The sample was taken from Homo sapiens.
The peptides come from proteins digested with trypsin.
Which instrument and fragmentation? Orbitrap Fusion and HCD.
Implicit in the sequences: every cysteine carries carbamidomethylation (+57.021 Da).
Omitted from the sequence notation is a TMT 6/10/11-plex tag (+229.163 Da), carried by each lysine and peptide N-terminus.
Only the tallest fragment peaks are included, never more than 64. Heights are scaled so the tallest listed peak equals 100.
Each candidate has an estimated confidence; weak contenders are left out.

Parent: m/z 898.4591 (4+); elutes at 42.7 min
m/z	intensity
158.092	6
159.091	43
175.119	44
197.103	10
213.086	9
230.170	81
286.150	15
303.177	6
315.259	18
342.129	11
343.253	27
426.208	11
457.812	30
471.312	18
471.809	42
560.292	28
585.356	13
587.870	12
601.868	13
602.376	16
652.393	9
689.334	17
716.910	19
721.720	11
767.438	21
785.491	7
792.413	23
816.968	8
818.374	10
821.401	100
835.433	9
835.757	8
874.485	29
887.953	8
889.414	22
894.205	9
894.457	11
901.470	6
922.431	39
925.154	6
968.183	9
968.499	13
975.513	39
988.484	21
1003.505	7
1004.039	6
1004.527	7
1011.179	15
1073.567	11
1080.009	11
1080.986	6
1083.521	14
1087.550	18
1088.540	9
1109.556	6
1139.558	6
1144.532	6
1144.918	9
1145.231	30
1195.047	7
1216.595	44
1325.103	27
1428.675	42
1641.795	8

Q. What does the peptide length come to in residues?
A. Its length is 27 residues.

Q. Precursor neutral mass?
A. 3589.807 Da, which is the difference m/z − 1.00728 multiplied by 4.

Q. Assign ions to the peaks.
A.
| m/z | ion |
|---|---|
| 175.119 | y1 +R |
| 303.177 | y2 +Q |
| 560.292 | y4 +AW |
| 689.334 | y5 +E |
| 818.374 | y6 +E |
| 889.414 | y7 +A |
| 988.484 | y8 +V |
| 1087.550 | y9 +V |
| 1216.595 | y10 +E |
| 1428.675 | y12 +PD |
| 1641.795 | y14 +GR |
| 821.401 | y14²⁺ |
| 922.431 | y16²⁺ +SD |
| 1080.009 | y19²⁺ +TVD |
| 1144.532 | y20²⁺ +E |
| 1195.047 | y21²⁺ +T |
| 1325.103 | y23²⁺ +PY |
| 1083.521 | y26³⁺ +QNK |
| 343.253 | b1 +I |
| 471.312 | b2 +Q |
| 585.356 | b3 +N |
| 471.809 | b4²⁺ +K |
| 601.868 | b6²⁺ +PY |
| 652.393 | b7²⁺ +T |
| 716.910 | b8²⁺ +E |
| 767.438 | b9²⁺ +T |
| 816.968 | b10²⁺ +V |
| 874.485 | b11²⁺ +D |
| 975.513 | b13²⁺ +SD |
| 721.720 | b15³⁺ +GR |
| 792.413 | b17³⁺ +PD |
| 835.433 | b18³⁺ +E |
| 901.470 | b20³⁺ +VV |
| 925.154 | b21³⁺ +A |
| 1011.179 | b23³⁺ +EE |
| 158.092 | y1-NH3 |
| 286.150 | y2-NH3 |
| 1073.567 | b15-NH3²⁺ |
| 315.259 | a1 |
| 894.205 | p-NH3⁴⁺ |
| 213.086 | int PD |
| 342.129 | int PDE |
| 426.208 | int DGRP |
| 159.091 | Imm-W |
| 230.170 | tag ion |
| 894.457 | p-NH3⁴⁺ M+1 |

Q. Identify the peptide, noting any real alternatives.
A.
* IQNKPYTETVDSDGRPDEVVAEEAWQR, high, 99%